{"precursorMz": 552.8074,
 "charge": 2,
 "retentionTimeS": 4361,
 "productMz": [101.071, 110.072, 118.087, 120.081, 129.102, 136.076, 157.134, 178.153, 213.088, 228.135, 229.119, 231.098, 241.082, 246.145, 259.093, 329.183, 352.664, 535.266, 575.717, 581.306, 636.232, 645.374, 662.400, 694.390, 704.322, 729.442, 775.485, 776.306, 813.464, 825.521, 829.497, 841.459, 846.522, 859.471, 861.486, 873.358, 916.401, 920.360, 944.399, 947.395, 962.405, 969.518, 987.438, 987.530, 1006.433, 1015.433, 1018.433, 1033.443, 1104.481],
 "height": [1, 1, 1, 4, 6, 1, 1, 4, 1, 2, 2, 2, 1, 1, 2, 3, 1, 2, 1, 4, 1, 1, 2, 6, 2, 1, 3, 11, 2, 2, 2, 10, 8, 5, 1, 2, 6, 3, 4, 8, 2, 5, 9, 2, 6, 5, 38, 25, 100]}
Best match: EEALRLFQV (confidence 99%)
Modifications: none
Mass error: +2.5 ppm
Intensity explained: 20%
Species: Homo sapiens
Observed mass: 1103.600 Da
Fragment ions: {"118.087": "y1", "246.145": "y2", "662.400": "y5", "775.485": "y6", "846.522": "y7", "259.093": "b2", "859.471": "b7", "987.530": "b8", "228.135": "y2-H2O", "229.119": "y2-NH3", "645.374": "y5-NH3", "829.497": "y7-NH3", "241.082": "b2-H2O", "581.306": "b5-H2O", "694.390": "b6-H2O", "841.459": "b7-H2O", "969.518": "b8-H2O", "231.098": "a2", "101.071": "immonium Q", "120.081": "immonium F"}

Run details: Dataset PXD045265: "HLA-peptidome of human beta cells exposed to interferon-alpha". Derived from Homo sapiens. There was no protease digestion in this experiment. Acquired on Q Exactive HF.